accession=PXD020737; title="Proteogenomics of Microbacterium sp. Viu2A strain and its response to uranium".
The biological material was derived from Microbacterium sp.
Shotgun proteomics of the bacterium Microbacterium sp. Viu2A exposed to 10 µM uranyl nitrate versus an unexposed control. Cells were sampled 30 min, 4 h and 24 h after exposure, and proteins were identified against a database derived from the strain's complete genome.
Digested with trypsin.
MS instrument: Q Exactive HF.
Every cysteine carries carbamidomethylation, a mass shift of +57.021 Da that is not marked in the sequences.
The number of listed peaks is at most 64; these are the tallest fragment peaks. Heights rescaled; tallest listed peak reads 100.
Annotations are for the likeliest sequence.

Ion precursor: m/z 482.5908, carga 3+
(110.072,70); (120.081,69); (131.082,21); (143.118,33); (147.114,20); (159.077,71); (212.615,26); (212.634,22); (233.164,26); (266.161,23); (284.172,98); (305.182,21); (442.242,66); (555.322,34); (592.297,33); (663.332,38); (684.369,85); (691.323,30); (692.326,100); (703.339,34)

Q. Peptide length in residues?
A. 14 residues.

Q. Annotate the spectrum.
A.
147.114  y1 +K
305.182  y3 +TG
592.297  y6 +ASE
663.332  y7 +A
442.242  b4
555.322  b5 +I
684.369  b6 +E

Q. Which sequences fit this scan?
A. RGDLIEVAASETGK, 0.99

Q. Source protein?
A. L-glutamate gamma-semialdehyde dehydrogenase (MLI01_22830, A0A4Y4B6J0, Microbacterium maritypicum), residues 606 to 619; it is shared, with other genes numbering 3.

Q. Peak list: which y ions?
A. y1, y3, y6 and y7.

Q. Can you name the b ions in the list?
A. b4, b5 and b6.